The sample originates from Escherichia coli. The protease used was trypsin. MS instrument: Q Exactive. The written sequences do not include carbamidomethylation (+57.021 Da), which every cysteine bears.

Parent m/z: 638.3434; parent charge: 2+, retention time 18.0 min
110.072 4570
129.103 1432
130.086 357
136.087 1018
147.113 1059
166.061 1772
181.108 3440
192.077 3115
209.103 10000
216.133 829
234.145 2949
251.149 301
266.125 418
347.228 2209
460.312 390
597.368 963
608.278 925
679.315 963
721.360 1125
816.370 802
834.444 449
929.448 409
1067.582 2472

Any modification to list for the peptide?
None to report.

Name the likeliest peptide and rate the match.
#1 AHGGENIHIISK (confidence 99%)

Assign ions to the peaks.
immonium H (110.072), y1-H2O (129.103), y1-NH3 (130.086), y1 (147.113), a2 (181.108), b2 (209.103), y2-H2O (216.133), y2 (234.145), internal IH (251.149), b3 (266.125), y3 (347.228), y4 (460.312), y5 (597.368), b7 (679.315), b8 (816.370), y10 (1067.582)

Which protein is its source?
Pyruvate kinase I (pykF, P0AD62), residues 209 to 220.

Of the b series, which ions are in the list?
b2, b3, b7 and b8.

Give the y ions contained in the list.
y1, y2, y3, y4, y5 and y10.

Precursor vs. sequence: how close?
That is an error of -0.7 ppm, since the calculated m/z is 638.3438.